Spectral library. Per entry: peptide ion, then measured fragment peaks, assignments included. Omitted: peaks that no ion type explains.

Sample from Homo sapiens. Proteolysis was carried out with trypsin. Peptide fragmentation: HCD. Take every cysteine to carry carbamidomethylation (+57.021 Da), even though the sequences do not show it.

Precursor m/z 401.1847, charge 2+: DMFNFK
120.082:29 [F immonium] 129.103:20 [y1-18] 130.087:8 [y1-17] 147.113:16 [y1] 219.081:75 [a2] 229.065:5 [b2-18] 234.125:13 [int FN-28] 247.076:8 [b2] 262.120:52 [int FN] 276.172:11 [y2-18]
294.183:49 [y2] 391.201:17 [y3-17] 408.226:24 [y3] 538.271:9 [y4-17] 555.295:100 [y4] 686.336:4 [y5]
Confidence in the match: high, 99%

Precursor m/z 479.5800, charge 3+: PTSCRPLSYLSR
112.088:25 [R-17 immonium] 133.044:25 [C(cam) immonium] 136.076:61 [Y immonium] 157.109:8 [y1-18] 158.093:23 [y1-17] 171.113:47 [a2] 175.119:97 [y1] 181.098:9 [b2-18] 199.108:12 [b2] 245.125:13 [y2-17]
262.151:8 [y2] 505.221:10 [int TSCR] 576.307:12 [y9^2+] 619.819:63 [y10^2+] 625.331:16 [y5] 661.336:20 [y11-18^2+] 670.343:100 [y11^2+] 835.469:71 [y7]
Confidence in the match: high, 99%

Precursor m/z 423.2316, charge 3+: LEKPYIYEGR
136.077:44 [Y immonium] 158.093:4 [y1-17] 175.120:7 [y1] 215.117:5 [y2-17] 215.140:17 [a2] 232.142:35 [y2] 233.129:6 [int PY-28] 243.136:6 [b2] 261.125:6 [int PY] 343.172:6 [y3-18]
361.185:42 [y3] 449.233:6 [y7^2+] 513.279:7 [y8^2+] 513.778:8 [y8^2+ 13C] 524.249:100 [y4] 547.285:5 [b9^2+] 577.802:23 [y9^2+] 631.351:9 [b5] 637.336:19 [y5] 744.438:8 [b6]
800.400:10 [y6] 897.455:47 [y7]
Confidence in the match: high, 99%

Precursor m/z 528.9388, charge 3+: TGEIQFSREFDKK
101.072:11 [Q immonium] 101.108:5 [K immonium] 102.056:24 [E immonium] 112.087:4 [R-17 immonium] 120.081:24 [F immonium] 129.103:100 [y1-18] 130.087:29 [y1-17] 131.082:31 [a2] 141.066:9 [b2-18] 147.113:34 [y1]
159.077:52 [b2] 257.198:8 [y2-18] 270.109:8 [b3-18] 275.208:28 [y2] 288.118:20 [b3] 584.297:7 [y9-17^2+] 592.805:6 [y9^2+] 649.346:8 [y10^2+] 742.379:7 [y12^2+] 763.373:5 [b7]
1056.539:13 [y8] 1167.574:4 [y9-17] 1184.608:5 [y9]
Confidence in the match: high, 99%